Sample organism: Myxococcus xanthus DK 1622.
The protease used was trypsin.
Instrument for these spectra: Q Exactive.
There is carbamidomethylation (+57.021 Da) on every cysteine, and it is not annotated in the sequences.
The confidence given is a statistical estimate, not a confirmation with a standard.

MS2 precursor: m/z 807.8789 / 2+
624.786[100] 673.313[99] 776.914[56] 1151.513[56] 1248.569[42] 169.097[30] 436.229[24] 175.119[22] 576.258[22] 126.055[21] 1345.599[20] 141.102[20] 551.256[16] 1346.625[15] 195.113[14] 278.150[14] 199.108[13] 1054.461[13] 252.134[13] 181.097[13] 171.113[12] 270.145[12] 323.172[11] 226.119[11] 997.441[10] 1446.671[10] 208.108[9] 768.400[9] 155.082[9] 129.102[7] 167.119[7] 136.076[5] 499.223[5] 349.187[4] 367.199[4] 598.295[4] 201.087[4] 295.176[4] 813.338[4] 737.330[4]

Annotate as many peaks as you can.
175.119  y1 +R
436.229  y3 +FN
551.256  y4 +D
737.330  y6 +AD
997.441  y8 +PY
499.223  y8^2
1054.461  y9 +G
1151.513  y10 +P
576.258  y10^2
1248.569  y11 +P
624.786  y11^2
1345.599  y12 +P
673.313  y12^2
1446.671  y13 +T
169.097  b2 +AP
270.145  b3 +T
367.199  b4 +P
252.134  b3-H2O
349.187  b4-H2O
141.102  a2
155.082  internal-PG
167.119  internal-PP-CO
171.113  internal-PT-CO
181.097  internal-PT-H2O
195.113  internal-PP
199.108  internal-PT
136.076  immonium Y

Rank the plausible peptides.
APTPPPGPYADDFNR
Est. probability: 99%

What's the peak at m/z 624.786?
The ion y11^2 accounts for m/z 624.786: the last 11 residues (PPGPYADDFNR), charge 2+.